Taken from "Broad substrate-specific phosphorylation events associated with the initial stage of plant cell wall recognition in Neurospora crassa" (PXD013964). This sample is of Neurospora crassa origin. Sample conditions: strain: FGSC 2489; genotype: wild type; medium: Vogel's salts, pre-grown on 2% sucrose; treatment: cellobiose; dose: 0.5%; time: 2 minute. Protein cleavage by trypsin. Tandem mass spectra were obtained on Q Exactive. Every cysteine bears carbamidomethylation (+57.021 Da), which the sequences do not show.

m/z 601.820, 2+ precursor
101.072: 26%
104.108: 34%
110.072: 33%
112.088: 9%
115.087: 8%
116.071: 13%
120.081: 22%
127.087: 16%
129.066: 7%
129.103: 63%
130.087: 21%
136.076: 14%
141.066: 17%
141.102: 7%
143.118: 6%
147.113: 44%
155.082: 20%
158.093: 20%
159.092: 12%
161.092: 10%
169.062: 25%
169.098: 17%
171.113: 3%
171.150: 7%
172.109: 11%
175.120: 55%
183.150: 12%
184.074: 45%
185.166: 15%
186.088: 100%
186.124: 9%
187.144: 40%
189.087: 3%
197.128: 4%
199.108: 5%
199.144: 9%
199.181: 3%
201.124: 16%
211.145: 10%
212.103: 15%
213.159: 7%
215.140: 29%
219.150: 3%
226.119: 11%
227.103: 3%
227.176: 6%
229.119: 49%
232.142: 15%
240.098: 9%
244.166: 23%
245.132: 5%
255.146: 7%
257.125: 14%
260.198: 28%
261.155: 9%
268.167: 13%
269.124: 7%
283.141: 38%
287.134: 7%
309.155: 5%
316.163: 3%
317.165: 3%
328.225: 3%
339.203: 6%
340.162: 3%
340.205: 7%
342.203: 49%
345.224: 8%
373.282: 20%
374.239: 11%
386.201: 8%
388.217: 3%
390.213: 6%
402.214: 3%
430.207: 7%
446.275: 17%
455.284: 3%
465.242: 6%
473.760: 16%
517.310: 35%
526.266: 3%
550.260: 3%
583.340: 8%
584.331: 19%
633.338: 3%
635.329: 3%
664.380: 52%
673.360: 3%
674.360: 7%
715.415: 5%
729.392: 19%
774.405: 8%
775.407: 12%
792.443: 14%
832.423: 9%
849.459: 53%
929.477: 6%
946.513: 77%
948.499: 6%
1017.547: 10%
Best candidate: ANAPGQFATLGR
Confidence: 0.99
Elemental formula: C52H83N17O16
Calculated monoisotopic mass: 1201.6204 Da
Explained intensity: 40%
Backbone bonds with an ion: 10 of 11
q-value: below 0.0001
Protein match: R3H domain-containing protein (NCU05343, V5IP92)
Organism: Neurospora crassa
Measured neutral mass: 1201.625 Da
Assigned peaks: 101.072 = immonium Q | 112.088 = immonium R-NH3 | 120.081 = immonium F | 158.093 = a2 | 169.062 = b2-NH3 | 175.120 = y1 | 186.088 = b2 | 226.119 = internal-APG | 232.142 = y2 | 240.098 = b3-NH3 | 257.125 = b3 | 283.141 = internal-NAP | 340.162 = internal-NAPG | 345.224 = y3 | 430.207 = internal-PGQF | 446.275 = y4 | 465.242 = y9-NH3++ | 473.760 = y9++ | 517.310 = y5 | 664.380 = y6 | 775.407 = y7-NH3 | 792.443 = y7 | 849.459 = y8 | 946.513 = y9 | 1017.547 = y10